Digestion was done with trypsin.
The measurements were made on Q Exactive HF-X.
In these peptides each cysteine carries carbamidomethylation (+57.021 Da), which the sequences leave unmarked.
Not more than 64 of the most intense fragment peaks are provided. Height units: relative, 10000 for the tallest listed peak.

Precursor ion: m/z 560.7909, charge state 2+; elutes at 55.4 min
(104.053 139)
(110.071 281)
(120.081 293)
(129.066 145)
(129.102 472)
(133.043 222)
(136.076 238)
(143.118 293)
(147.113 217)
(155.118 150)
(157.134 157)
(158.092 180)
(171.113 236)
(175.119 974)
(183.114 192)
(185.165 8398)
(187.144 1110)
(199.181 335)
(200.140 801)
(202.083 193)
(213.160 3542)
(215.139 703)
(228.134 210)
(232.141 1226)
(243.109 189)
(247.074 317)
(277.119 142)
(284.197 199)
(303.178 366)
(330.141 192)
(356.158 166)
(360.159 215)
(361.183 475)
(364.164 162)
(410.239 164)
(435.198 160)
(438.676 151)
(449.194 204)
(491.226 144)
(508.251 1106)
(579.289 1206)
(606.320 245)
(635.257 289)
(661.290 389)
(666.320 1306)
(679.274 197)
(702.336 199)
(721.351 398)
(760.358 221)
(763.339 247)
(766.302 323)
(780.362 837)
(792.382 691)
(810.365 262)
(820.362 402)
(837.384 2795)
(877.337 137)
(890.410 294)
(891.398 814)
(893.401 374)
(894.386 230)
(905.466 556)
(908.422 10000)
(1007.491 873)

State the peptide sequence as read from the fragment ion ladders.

The precursor m/z of 560.7909 at charge 2+ translates to a neutral mass of 1119.567 Da.

y series from the C-terminal end, starting value H2O + H+ (19.018):
y1 175.119: +156.101 = R
y2 232.141: +57.022 = G
y3 361.183: +129.042 = E
y4 508.251: +147.068 = F
y5 579.289: +71.038 = A
y6 666.320: +87.031 = S
y7 780.362: +114.042 = N
y8 837.384: +57.022 = G
y9 908.422: +71.038 = A
y10 1007.491: +99.069 = V
Mass difference, last y ion to MH+: 113.08 = L/I

The b-ion series, read from the N-terminus, with a start of 1.007 (one proton):
b2 213.160: +212.153 = perhaps L/I + V (order unknown)
b3 284.197: +71.037 = A

The peptide LVAGNSAFEGR is the match, with a theoretical mass of 1119.567 Da. These steps cannot tell L from I.

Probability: 99%
Labelled peaks:
  120.081 F immonium
  129.066 int. AG
  143.118 int. VA-CO
  158.092 y1-NH3
  171.113 int. VA
  175.119 y1
  185.165 a2
  202.083 int. NS
  213.160 b2
  228.134 int. VAG
  232.141 y2
  243.109 int. AGN
  277.119 int. FE
  284.197 b3
  330.141 int. AGNS
  361.183 y3
  491.226 y4-NH3
  508.251 y4
  579.289 y5
  666.320 y6
  763.339 y7-NH3
  780.362 y7
  820.362 y8-NH3
  837.384 y8
  890.410 y9-H2O
  891.398 y9-NH3
  908.422 y9
  1007.491 y10